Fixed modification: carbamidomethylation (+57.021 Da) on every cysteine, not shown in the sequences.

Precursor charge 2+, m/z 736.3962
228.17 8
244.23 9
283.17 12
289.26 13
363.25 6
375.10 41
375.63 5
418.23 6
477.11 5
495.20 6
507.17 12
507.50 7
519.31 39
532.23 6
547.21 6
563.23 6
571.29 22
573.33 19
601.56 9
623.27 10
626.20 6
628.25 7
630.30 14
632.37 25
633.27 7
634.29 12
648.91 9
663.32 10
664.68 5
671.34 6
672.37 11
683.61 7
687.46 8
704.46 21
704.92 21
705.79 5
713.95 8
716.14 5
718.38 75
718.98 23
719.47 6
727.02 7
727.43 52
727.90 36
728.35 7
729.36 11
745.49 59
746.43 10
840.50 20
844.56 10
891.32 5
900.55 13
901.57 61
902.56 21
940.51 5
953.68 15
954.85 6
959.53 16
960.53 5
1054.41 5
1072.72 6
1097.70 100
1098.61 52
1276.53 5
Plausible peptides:
* LGGM[+15.9949]PVGVIITENR (prob. 99%)
PTMs: oxidation on M4
Formula: C63H110N18O20S
Theoretical neutral mass: 1470.7864 Da
Precursor mass error: -5.8 ppm
Matched intensity: 49%
Bonds covered: 9 of 13
Organism: Prymnesium parvum
Neutral mass: 1470.778 Da
Order not shown by the fragments: L1-G3, P5-V6, N13-R14
Peak labels: 1097.70 y10; 901.57 y8; 745.49 y6; 1098.61 y10 isotope; 375.10 b4; 519.31 y4; 632.37 y5; 571.29 b6; 902.56 y8 isotope; 840.50 b9; 953.68 b10; 289.26 y2; 844.56 y7; 746.43 y6 isotope; 228.17 b3; 633.27 y5 isotope; 628.25 b7; 418.23 y3; 954.85 b10 isotope

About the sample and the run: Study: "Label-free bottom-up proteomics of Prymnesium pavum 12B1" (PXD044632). The sample derives from Prymnesium parvum. The sample: strain: 12B1; material: lyophilized cell pellet; extract: tryptic peptides (urea/SDS lysate). The enzyme used for digestion was trypsin. Data were collected with CID fragmentation on Orbitrap Fusion. Fragment masses are of low resolution, good to about 0.5 m/z.